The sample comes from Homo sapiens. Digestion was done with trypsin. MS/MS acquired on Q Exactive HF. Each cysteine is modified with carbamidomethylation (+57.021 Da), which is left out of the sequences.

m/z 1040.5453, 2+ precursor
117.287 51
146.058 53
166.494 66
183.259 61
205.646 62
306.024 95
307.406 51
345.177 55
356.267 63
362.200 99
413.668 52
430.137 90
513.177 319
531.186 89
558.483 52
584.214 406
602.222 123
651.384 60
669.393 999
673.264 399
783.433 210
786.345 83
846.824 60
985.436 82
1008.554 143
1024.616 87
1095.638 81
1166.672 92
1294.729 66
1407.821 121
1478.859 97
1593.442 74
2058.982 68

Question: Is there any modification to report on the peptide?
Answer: Yes. The peptide carries the following: cyclisation to pyroglutamate on the N-terminus and oxidation on M4.

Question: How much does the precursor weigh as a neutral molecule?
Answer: 2079.076 Da, calculated as (m/z − 1.00728) × 2.

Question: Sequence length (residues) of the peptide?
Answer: The peptide is 20 residues long.

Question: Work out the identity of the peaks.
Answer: [(345.18, "y3-NH3"), (362.20, "y3"), (430.14, "b4"), (513.18, "b5-H2O"), (531.19, "b5"), (584.21, "b6-H2O"), (602.22, "b6"), (651.38, "y6-H2O"), (669.39, "y6"), (673.26, "b7"), (783.43, "y7"), (786.35, "b8"), (985.44, "b10"), (1024.62, "y9"), (1095.64, "y10"), (1166.67, "y11"), (1294.73, "y12"), (1407.82, "y13"), (1478.86, "y14")]

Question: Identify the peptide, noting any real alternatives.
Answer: [Gln->pyro-Glu]-QGNM[Oxidation]TAALQAALKNPPINTK (prob. 99%)

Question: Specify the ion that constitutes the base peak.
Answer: m/z 669.393, ion y6, the last 6 residues (PPINTK), charge 1+.